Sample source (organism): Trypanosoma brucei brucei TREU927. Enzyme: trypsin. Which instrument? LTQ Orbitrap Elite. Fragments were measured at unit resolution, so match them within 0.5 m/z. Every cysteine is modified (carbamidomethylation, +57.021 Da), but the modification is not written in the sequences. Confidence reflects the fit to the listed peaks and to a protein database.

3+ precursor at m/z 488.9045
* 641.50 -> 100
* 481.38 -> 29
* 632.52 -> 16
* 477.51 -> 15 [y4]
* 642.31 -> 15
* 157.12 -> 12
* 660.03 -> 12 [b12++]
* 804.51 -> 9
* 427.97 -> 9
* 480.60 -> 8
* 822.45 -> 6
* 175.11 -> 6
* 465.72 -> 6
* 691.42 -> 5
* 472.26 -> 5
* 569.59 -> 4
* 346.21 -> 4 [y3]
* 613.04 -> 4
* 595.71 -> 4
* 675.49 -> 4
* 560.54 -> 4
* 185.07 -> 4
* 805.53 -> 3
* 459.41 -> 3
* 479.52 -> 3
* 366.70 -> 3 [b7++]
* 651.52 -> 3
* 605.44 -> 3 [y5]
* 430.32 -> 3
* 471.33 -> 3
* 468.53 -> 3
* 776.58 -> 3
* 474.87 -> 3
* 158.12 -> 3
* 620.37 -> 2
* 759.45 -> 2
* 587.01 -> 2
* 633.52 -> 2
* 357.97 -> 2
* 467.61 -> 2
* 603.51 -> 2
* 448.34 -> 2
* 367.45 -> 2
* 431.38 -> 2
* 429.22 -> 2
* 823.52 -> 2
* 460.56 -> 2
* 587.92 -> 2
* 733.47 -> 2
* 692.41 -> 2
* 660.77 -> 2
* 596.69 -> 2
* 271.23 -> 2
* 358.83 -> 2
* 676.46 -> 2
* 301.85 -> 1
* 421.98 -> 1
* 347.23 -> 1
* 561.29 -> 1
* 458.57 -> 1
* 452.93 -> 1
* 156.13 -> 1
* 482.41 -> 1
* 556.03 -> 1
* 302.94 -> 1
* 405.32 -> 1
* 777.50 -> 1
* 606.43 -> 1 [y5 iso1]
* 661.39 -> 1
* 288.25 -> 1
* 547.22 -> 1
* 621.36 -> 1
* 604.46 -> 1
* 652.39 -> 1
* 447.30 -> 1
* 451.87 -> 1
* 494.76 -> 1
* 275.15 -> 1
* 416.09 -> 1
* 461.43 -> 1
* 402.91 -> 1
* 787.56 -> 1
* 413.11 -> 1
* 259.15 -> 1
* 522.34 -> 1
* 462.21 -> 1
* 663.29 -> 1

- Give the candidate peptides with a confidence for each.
  RFGGGQEQQMAQK - 0.99

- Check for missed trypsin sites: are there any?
  Cleavage did not occur after R1; the total is 1.

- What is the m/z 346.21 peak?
  For m/z 346.21, the assignment is y3: the last 3 residues (AQK), charge 1+.